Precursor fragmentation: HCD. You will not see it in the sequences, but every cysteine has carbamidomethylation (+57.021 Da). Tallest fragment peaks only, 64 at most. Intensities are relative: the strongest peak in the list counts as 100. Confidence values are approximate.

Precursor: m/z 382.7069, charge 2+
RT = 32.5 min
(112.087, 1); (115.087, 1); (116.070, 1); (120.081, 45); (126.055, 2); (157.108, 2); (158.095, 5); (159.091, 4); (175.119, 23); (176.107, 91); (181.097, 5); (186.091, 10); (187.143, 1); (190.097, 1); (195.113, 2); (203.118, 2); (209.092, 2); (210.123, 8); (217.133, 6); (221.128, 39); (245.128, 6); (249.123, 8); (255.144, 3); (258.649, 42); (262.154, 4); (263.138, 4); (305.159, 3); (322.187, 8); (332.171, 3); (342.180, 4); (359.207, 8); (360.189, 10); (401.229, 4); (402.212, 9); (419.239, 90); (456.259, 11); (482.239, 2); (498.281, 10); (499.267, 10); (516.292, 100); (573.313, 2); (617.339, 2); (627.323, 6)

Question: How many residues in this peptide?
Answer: A total of 6 residues.

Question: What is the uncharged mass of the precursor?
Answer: 763.399 Da, which is the difference m/z − 1.00728 multiplied by 2.

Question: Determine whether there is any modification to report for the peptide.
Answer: No modifications to list.

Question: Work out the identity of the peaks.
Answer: immonium R-NH3 = 112.087; immonium F = 120.081; y1-H2O = 157.108; y1 = 175.119; internal PP = 195.113; internal PF-CO = 217.133; a2 = 221.128; internal PF = 245.128; b2 = 249.123; y4 2+ = 258.649; y2-NH3 = 305.159; y2 = 322.187; internal PPF = 342.180; y3-H2O = 401.229; y3-NH3 = 402.212; y3 = 419.239; y4-H2O = 498.281; y4-NH3 = 499.267; y4 = 516.292; y5 = 617.339

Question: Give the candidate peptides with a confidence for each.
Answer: FTPPFR (confidence 99%)

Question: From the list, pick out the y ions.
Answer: y1, y2, y3, y4 and y5.

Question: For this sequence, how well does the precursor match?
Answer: The deviation from the calculated m/z of 382.7081 is -3.2 ppm.

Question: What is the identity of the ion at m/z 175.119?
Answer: The ion observed at m/z 175.119 is y1. It represents the last residue (R), charge 1+.

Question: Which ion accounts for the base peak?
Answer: m/z 516.292 represents y4, namely the last 4 residues (PPFR), charge 1+.